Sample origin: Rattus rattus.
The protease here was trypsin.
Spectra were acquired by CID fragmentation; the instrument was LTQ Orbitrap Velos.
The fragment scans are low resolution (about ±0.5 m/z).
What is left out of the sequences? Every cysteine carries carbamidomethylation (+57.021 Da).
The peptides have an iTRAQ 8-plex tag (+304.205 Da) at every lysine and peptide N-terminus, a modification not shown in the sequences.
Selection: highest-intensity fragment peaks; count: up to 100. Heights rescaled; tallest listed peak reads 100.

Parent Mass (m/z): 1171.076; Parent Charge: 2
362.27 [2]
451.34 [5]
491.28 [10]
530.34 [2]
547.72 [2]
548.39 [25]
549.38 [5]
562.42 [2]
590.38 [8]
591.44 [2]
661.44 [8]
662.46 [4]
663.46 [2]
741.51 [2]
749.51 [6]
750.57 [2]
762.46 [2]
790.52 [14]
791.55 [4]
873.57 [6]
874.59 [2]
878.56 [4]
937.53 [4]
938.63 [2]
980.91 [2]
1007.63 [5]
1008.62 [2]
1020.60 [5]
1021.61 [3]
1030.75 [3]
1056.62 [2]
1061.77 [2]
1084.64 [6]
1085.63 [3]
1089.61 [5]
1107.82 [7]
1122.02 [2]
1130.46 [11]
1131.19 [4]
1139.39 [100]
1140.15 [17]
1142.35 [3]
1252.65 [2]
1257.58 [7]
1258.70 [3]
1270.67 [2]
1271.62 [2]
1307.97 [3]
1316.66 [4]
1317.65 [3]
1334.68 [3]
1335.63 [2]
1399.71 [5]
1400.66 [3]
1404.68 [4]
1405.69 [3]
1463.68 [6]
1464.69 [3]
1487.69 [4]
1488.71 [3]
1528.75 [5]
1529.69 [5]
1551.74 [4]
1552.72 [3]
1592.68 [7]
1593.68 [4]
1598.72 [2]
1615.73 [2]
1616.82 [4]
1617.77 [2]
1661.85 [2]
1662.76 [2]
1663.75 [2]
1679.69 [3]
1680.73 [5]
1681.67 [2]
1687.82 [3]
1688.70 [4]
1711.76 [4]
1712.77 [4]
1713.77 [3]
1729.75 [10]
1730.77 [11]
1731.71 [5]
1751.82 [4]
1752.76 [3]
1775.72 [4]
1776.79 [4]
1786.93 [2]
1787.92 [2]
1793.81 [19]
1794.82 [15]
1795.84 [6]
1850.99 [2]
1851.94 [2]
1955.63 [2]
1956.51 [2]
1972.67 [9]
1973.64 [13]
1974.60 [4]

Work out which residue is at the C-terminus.
Lysine, K.

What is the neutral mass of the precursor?
2340.137 Da, obtained as 2 × (m/z − 1.00728).

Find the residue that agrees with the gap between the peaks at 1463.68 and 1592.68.
The gap is 129.00, which matches glutamate (E), residue mass 129.04.

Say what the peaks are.
451.34	y1
548.39	y2
662.46	y3
749.51	y4
878.56	y5
1007.63	y6
1257.58	y8
1404.68	y9
1551.74	y10
1680.73	y11
1751.82	y12
1850.99	y13
362.27	b1
491.28	b2
590.38	b3
661.44	b4
790.52	b5
937.53	b6
1084.64	b7
1334.68	b9
1463.68	b10
1592.68	b11
1679.69	b12
1793.81	b13
530.34	y2-H2O
1316.66	b9-H2O
1661.85	b12-H2O
1775.72	b13-H2O
562.42	a3
762.46	a5
549.38	y2 isotope
591.44	b3 isotope
750.57	y4 isotope
791.55	b5 isotope
938.63	b6 isotope
1008.62	y6 isotope
1085.63	b7 isotope
1258.70	y8 isotope
1317.65	b9-H2O isotope
1335.63	b9 isotope
1405.69	y9 isotope
1464.69	b10 isotope
1552.72	y10 isotope
1593.68	b11 isotope
1681.67	y11 isotope
1752.76	y12 isotope
1794.82	b13 isotope
1851.94	y13 isotope

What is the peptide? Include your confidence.
GEVAEM[Oxidation]FSYEESNPK, secure, 99%

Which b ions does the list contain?
b1, b2, b3, b4, b5, b6, b7, b9, b10, b11, b12 and b13.

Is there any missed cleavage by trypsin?
Zero missed sites.

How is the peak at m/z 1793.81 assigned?
It is b13 at m/z 1793.81: the first 13 residues (GEVAEMFSYEESN), charge 1+.